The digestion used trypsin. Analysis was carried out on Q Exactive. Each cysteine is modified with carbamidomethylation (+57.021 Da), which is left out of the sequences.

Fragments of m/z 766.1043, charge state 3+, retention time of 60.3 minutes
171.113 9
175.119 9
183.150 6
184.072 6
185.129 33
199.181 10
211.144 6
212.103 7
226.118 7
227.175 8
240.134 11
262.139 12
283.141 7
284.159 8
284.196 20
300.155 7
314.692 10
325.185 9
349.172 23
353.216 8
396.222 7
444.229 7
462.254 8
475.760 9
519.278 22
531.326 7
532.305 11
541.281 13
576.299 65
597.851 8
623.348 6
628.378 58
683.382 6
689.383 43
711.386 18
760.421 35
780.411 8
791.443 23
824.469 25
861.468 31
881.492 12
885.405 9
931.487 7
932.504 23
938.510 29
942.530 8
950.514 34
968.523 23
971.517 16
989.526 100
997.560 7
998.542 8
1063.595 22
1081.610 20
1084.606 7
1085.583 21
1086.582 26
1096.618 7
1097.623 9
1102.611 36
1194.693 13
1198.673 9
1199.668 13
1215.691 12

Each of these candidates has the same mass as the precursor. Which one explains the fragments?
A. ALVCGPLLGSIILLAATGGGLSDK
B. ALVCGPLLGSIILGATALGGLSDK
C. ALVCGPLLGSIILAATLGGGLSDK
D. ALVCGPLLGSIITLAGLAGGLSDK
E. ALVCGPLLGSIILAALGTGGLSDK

Choice B, ALVCGPLLGSIILGATALGGLSDK.

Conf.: almost certain
What each peak is:
ion	m/z
y11	989.53
y6	576.30
y7	689.38
y12	1102.61
y8	760.42
b10-18	950.51
b2	185.13
y9	861.47
y12-17 isotope	1086.58
b8	824.47
y3	349.17
y10	932.50
b10	968.52
b11-18	1063.60
y5	519.28
y12-17	1085.58
b3	284.20
b11	1081.61
b7	711.39
y11-18	971.52
b12	1194.69
y13-17 isotope	1199.67
b9	881.49
y13	1215.69
y2	262.14
internal LL-28	199.18
internal LG	171.11
y13-17	1198.67
internal LL	227.18
y21-17^2	998.54
y4	462.25
y12-18	1084.61
b4	444.23
internal PL-28	183.15
internal PL	211.14